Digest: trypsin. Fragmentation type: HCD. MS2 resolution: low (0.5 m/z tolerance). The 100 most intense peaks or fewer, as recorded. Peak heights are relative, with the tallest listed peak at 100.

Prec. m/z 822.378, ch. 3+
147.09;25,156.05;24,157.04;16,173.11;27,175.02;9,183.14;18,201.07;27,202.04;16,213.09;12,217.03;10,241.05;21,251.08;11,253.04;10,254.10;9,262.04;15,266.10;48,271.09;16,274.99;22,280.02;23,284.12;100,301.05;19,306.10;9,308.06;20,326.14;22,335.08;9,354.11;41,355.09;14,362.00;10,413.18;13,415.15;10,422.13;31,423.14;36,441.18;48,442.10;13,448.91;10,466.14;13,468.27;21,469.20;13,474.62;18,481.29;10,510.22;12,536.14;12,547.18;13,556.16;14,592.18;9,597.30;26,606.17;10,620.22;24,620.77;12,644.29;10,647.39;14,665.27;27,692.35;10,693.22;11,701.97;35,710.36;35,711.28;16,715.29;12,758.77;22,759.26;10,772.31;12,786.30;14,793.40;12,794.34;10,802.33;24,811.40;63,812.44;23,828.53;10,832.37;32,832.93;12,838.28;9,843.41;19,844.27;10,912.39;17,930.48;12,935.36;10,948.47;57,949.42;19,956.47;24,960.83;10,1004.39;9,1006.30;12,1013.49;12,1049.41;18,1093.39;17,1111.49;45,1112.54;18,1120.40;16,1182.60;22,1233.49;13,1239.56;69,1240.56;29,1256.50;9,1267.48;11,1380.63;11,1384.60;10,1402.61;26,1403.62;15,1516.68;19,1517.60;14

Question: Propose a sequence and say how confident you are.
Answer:
1) [Gln->pyro-Glu]-QELSSNC[Carbamidomethyl]FNYGAYHTLEAIHK, very strong, 99%

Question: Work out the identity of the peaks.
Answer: y1 = 147.09; y2 = 284.12; y4 = 468.27; y5 = 597.30; y6 = 710.36; y7 = 811.40; y8 = 948.47; y9 = 1111.49; y10 = 1182.60; y11 = 1239.56; y11²⁺ = 620.22; y12 = 1402.61; y12²⁺ = 701.97; y13 = 1516.68; y13²⁺ = 758.77; y14²⁺ = 832.37; y15²⁺ = 912.39; b2 = 241.05; b3 = 354.11; b4 = 441.18; b7 = 802.33; b16²⁺ = 935.36; y2-H2O = 266.10; y6-H2O = 692.35; y7-H2O = 793.40; y8-H2O = 930.48; b4-H2O = 423.14; a2 = 213.09; a3 = 326.14; a4 = 413.18; b3+i = 355.09; b4+i = 442.10; y6+i = 711.28; y7+i = 812.44; y9+i = 1112.54; y11+i = 1240.56; y12+i = 1403.62

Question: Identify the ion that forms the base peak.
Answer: The signal at m/z 284.12 corresponds to y2, namely the last 2 residues (HK), charge 1+.

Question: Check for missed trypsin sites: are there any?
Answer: None.